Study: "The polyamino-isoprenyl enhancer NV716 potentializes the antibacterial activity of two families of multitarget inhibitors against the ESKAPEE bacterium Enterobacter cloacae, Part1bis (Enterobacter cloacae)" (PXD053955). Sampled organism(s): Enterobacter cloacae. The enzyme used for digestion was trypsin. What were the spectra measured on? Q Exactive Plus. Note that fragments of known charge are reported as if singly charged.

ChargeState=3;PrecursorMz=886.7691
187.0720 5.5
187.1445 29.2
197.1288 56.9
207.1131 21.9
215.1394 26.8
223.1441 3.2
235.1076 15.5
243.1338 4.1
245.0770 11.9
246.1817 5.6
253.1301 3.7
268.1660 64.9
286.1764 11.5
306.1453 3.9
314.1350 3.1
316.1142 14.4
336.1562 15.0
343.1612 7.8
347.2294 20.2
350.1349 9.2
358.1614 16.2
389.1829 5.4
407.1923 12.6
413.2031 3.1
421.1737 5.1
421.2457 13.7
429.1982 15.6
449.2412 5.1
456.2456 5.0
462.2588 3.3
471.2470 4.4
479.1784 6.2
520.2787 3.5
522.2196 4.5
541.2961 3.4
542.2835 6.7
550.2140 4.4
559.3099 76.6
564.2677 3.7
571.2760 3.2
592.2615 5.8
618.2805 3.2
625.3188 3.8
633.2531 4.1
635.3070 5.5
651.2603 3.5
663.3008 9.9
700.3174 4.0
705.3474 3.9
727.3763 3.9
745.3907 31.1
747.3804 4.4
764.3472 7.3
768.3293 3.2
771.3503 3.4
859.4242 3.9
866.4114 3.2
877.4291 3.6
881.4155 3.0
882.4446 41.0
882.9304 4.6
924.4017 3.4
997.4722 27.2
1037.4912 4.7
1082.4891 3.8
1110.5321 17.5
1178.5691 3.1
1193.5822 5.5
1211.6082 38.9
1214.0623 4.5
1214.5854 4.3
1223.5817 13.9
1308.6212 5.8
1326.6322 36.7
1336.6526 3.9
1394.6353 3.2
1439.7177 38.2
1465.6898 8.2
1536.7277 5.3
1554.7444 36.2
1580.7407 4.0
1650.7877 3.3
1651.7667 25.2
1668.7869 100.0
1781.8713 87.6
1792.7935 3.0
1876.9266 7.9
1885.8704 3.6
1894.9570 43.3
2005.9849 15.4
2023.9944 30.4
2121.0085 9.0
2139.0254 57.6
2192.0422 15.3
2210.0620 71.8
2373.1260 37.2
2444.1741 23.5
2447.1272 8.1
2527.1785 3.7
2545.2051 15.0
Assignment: ITAYADELLNDLDTLDHWPDTVK (99%)
Formula: C119H180N28O41
Theoretical neutral mass: 2657.2861 Da
Matched intensity: 88%
Bond coverage: 20 of 22
From protein: Leucine--tRNA ligase (leuS, A0A3R9AKT4)
Residues: 203-225
Protein's organism: Enterobacter cloacae
Precursor neutral mass: 2657.285 Da
Order not fixed by the main ion series: T14-L15, V22-K23
What each peak is: 246.18 y2; 347.23 y3; 462.26 y4; 559.31 y5; 745.39 y6; 882.44 y7; 997.47 y8; 1211.61 y10; 1326.63 y11; 1439.72 y12; 1554.74 y13; 1668.79 y14; 1781.87 y15; 1894.96 y16; 2023.99 y17; 2139.03 y18; 2210.06 y19; 2373.13 y20; 2444.17 y21; 2545.21 y22; 215.14 b2; 286.18 b3; 449.24 b4; 520.28 b5; 635.31 b6; 764.35 b7; 877.43 b8; 541.30 y5-H2O; 542.28 y5-NH3; 727.38 y6-H2O; 1308.62 y11-H2O; 1536.73 y13-H2O; 1650.79 y14-H2O; 1651.77 y14-NH3; 882.93 y15-NH3²⁺; 2005.98 y17-H2O; 2121.01 y18-H2O; 2192.04 y19-H2O; 1214.06 y21-NH3²⁺; 197.13 b2-H2O; 268.17 b3-H2O; 859.42 b8-H2O; 187.14 a2; 421.25 a4; 187.07 internal-AD; 207.11 internal-AY-CO; 235.11 internal-AY; 243.13 internal-EL; 245.08 internal-DE; 306.15 internal-AYA; 314.14 internal-PDT; 316.11 internal-ADE; 336.16 internal-TAY; 343.16 internal-LND; 350.13 internal-YAD; 358.16 internal-DEL; 407.19 internal-TAYA; 413.20 internal-PDTV; 421.17 internal-AYAD; 429.20 internal-ADEL; 456.25 internal-LLND; 471.25 internal-DELL; 479.18 internal-YADE